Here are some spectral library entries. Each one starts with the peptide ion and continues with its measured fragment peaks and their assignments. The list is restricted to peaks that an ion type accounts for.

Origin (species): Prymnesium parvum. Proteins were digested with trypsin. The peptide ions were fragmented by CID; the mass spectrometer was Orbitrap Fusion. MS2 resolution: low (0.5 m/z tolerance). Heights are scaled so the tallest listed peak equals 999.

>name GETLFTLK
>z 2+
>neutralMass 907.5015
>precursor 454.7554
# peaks
• 147.12 → 72 y1+
• 159.04 → 34 a2+
• 187.14 → 226 b2+
• 288.16 → 45 b3+
• 361.29 → 75 y3+
• 383.19 → 137 b4-H2O+
• 401.39 → 54 b4+
• 446.23 → 999 p-H2O++
• 508.41 → 82 y4+
• 722.45 → 137 y6+
• 762.30 → 59 b7+
• 763.33 → 32 b7+ isotope
//
Confidence: almost certain

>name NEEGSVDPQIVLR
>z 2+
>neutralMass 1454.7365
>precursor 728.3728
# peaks
• 226.02 → 82 b2-H2O+
• 244.22 → 166 b2+
• 288.20 → 87 y2+
• 373.09 → 144 b3+
• 387.32 → 298 y3+
• 412.17 → 48 b4-H2O+
• 430.23 → 72 b4+
• 482.32 → 56 y4-H2O+
• 499.21 → 56 b5-H2O+
• 500.29 → 132 y4+
• 517.21 → 92 b5+
• 588.25 → 47 a6+
• 606.87 → 73 y11++
• 616.20 → 191 b6+
• 617.03 → 34 b6+ isotope
• 708.42 → 54 y6-NH3+
• 719.42 → 252 p-H2O++
• 725.54 → 310 y6+
• 840.48 → 999 y7+
• 939.51 → 317 y8+
• 940.56 → 103 y8+ isotope
• 1069.52 → 129 b10+
• 1070.57 → 34 b10+ isotope
• 1083.58 → 324 y10+
• 1084.61 → 153 y10+ isotope
• 1168.52 → 116 b11+
• 1169.62 → 52 b11+ isotope
• 1212.81 → 203 y11+
• 1281.63 → 54 b12+
• 1282.81 → 41 b12+ isotope
//
Confidence: almost certain

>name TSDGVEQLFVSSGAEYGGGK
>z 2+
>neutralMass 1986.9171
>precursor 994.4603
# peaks
• 481.27 → 106 y5+
• 589.28 → 106 b6+
• 738.41 → 299 y8+
• 812.50 → 106 b8-H2O+
• 825.39 → 295 y9+
• 830.35 → 244 b8+
• 912.44 → 999 y10+
• 959.37 → 89 b9-H2O+
• 1011.48 → 348 y11+
• 1058.51 → 79 b10-H2O+
• 1076.50 → 194 b10+
• 1158.57 → 759 y12+
• 1250.58 → 54 b12+
• 1271.65 → 264 y13+
• 1399.67 → 205 y14+
• 1507.68 → 171 b15+
• 1528.71 → 110 y15+
//
Confidence: almost certain